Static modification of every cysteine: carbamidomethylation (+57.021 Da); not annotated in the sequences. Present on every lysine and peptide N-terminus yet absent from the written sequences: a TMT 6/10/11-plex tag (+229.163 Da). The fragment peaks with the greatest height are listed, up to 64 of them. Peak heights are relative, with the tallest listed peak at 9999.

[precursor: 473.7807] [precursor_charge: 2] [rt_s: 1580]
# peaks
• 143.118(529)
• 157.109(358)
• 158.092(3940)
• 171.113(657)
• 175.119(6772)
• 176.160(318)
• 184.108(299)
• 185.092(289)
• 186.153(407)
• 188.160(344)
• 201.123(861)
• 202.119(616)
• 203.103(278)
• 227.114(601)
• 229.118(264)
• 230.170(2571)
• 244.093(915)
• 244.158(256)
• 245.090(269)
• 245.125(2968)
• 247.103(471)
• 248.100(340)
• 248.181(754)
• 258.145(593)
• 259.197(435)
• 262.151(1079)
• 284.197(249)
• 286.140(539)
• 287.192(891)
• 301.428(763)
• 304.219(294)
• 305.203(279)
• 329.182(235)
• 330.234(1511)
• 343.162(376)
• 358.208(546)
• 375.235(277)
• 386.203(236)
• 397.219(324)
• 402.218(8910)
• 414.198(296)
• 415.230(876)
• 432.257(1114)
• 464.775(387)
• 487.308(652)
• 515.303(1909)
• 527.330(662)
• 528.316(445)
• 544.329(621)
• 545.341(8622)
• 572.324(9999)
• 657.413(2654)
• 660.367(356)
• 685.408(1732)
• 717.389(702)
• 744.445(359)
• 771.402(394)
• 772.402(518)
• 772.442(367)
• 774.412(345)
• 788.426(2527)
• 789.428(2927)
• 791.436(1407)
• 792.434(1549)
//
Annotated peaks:
y1 175.119
y2 262.151
y3 375.235
y4 432.257
y5 545.341
y6 660.367
b1 287.192
b2 402.218
b3 515.303
b4 572.324
b5 685.408
b6 772.442
y1-H2O 157.109
y1-NH3 158.092
y2-NH3 245.125
y3-NH3 358.208
y4-NH3 415.230
y5-H2O 527.330
y5-NH3 528.316
a1 259.197
a3 487.308
a4 544.329
a5 657.413
a6 744.445
prec-H2O(2+) 464.775
int(IG-CO) 143.118
int(IG) 171.113
int(LS) 201.123
int(DI) 229.118
int(GLS) 258.145
int(IGL) 284.197
int(DIG) 286.140
cleaved tag 230.170
Assignment: GDIGLSR
Confidence in the match: 0.75
Next best: GDLGLSR (confidence 0.25)
The sequence fits with Ile and with Leu.
Measured neutral mass: 945.547 Da

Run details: Taxon: Mus musculus. Recorded for this sample: run type: fraction series; material: hippocampus; time: 12 months of age; extract: RIPA-insoluble fraction (8 M urea, 2% SDS); tmt mix: wild type and N40K transgenic; fraction: 35. Proteins were subjected to digestion with trypsin. Fragmentation by HCD; spectra measured on Q Exactive HF.